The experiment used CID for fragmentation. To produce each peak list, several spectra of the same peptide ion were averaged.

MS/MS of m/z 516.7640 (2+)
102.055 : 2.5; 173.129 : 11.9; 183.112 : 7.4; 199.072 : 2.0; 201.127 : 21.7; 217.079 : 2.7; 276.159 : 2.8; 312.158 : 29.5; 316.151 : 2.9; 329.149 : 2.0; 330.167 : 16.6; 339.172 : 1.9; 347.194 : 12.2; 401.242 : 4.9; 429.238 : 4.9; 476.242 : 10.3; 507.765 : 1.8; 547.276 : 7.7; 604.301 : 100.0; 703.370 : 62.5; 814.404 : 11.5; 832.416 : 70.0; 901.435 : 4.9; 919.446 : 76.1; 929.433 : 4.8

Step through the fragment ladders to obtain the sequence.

The neutral mass of the precursor (m/z 516.7640, 2+) is 1031.513 Da.

y ions read from the C-terminal end; the starting point is water plus a proton (19.018):
y2 276.159: +257.141 = a gap (could be E + K, or R + T, in either order)
y3 347.194: +71.035 = A
y4 476.242: +129.048 = E
y5 547.276: +71.034 = A
y6 604.301: +57.025 = G
y7 703.370: +99.069 = V
y8 832.416: +129.046 = E
y9 919.446: +87.030 = S
Delta mass, final y ion to intact peptide (MH+): 113.07 = L/I

b series, N-terminal end first, starting from the mass of a proton (1.007):
b2 201.127: +200.120 = a gap (could be L/I + S, or T + V, in either order)
b3 330.167: +129.040 = E
b4 429.238: +99.071 = V

That gives LSEVGAEA{257.141}; these steps do not settle the rest. Any L could be I.

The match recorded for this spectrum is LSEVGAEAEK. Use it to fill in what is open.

EK accounts for the 257.141 gap (calc. 257.138).
The peptide's calculated mass is 1031.514 Da.

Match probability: 0.99
Annotated peaks:
y6: 604.301
y9: 919.446
y8: 832.416
y7: 703.370
b3-H2O: 312.158
b2: 201.127
b3: 330.167
y3: 347.194
a2: 173.129
y8-H2O: 814.404
y4: 476.242
y5: 547.276
b2-H2O: 183.112
b4: 429.238
a4: 401.242
y9-H2O: 901.435
int. SEV: 316.151
y2: 276.159
imm. E: 102.055
int. GAEA: 329.149
precursor-H2O²⁺: 507.765